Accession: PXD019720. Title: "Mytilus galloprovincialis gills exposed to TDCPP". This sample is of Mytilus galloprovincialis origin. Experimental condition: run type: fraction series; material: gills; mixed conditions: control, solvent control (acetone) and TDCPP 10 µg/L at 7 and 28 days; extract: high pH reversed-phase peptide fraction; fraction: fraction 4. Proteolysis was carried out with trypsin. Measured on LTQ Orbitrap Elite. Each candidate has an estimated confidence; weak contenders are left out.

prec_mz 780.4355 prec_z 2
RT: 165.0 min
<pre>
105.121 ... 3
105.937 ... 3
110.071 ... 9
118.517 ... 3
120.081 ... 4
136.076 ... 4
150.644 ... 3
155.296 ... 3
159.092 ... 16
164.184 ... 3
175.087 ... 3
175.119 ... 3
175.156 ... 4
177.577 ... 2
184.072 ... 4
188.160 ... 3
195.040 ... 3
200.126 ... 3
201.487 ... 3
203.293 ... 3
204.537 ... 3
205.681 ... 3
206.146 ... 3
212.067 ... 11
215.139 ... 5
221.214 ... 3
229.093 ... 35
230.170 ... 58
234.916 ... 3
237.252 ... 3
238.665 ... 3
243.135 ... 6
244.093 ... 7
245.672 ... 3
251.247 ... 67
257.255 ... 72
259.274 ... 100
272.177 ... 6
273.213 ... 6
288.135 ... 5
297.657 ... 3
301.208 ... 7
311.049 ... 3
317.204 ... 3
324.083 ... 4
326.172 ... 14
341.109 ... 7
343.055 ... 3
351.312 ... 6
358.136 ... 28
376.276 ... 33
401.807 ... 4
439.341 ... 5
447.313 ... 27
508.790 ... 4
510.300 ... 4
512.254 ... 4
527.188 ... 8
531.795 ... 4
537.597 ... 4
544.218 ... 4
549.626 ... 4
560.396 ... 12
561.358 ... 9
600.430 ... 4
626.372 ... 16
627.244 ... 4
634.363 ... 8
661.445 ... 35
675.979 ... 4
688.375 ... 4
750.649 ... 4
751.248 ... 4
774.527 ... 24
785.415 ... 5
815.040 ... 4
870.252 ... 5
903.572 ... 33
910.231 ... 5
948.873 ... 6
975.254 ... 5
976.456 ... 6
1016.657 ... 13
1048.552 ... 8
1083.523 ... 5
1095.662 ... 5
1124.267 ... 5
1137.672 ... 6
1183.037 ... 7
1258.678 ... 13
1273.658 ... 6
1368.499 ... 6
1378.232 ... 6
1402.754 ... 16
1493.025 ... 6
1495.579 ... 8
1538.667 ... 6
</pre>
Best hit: NNEWLELTLAK[+229.1629] (confidence 0.99)
Mods: a TMT 6/10/11-plex tag on K11
Chemical formula: C68[13C]4H115N16[15N]O21
Calculated monoisotopic mass: 1558.8558 Da
Precursor mass error: +0.4 ppm
Intensity explained: 35%
Backbone bonds with an ion: 9 of 10
Order not fixed by the main ion series: none
Peaks accounted for:
y1	376.276
y2	447.313
y3	560.396
y4	661.445
y5	774.527
y6	903.572
y7	1016.657
b2	229.093
b3	358.136
b4	544.218
b2-17	212.067
b3-17	341.109
b4-17	527.188
imm. W	159.092
cleaved tag	230.170